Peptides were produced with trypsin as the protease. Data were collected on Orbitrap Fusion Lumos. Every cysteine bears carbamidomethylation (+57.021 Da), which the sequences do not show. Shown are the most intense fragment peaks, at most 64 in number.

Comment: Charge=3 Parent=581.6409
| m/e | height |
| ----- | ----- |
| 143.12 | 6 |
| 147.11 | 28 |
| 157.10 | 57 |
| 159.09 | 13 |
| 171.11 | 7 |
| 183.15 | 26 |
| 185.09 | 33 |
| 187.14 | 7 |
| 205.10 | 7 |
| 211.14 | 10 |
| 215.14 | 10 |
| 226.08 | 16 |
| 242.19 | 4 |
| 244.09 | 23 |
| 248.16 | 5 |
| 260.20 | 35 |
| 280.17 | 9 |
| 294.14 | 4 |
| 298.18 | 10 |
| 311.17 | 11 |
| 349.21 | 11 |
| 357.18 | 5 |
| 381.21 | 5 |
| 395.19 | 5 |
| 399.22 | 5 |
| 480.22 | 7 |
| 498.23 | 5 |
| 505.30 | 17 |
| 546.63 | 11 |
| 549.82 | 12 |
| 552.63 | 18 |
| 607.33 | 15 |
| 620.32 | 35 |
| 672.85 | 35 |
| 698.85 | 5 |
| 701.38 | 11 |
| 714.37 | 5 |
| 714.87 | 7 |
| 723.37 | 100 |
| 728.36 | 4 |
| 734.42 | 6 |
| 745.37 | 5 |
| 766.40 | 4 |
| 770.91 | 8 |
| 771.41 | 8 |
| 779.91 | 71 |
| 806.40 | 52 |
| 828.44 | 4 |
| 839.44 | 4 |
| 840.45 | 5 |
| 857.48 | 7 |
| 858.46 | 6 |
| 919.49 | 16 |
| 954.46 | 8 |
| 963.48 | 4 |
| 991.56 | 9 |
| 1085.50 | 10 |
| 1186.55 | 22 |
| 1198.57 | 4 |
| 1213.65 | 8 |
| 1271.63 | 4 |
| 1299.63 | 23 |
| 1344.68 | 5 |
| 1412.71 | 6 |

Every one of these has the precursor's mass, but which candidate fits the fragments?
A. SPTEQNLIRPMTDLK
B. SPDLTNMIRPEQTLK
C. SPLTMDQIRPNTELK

(C)

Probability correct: 99%
Ion assignments:
| m/z | ion |
|---|---|
| 723.37 | y12++ |
| 779.91 | y13++ |
| 157.10 | a2 |
| 672.85 | y11++ |
| 260.20 | y2 |
| 185.09 | b2 |
| 147.11 | y1 |
| 183.15 | internal PL-CO |
| 552.63 | y14+++ |
| 607.33 | y10++ |
| 549.82 | y9++ |
| 701.38 | y6 |
| 215.14 | internal LT |
| 298.18 | b3 |
| 211.14 | internal PL |
| 280.17 | b3-H2O |
| 771.41 | y13-NH3++ |
| 1213.65 | y10 |
| 770.91 | y13-H2O++ |
| 187.14 | internal LT-CO |
| 714.87 | y12-H2O++ 13C |
| 857.48 | y7 |
| 399.22 | b4 |
| 714.37 | y12-H2O++ |
| 381.21 | b4-H2O |
| 1344.68 | y11 |
| 242.19 | y2-H2O |
| 828.44 | y14++ |
Further peaks fit a co-eluting peptide: ENIWDGVTTK, 2+, precursor 581.79. Ions: b2 244.09, y2 248.16, y3 349.21, b3 357.18, y5 505.30, y6 620.32, y7 806.40, y8 919.49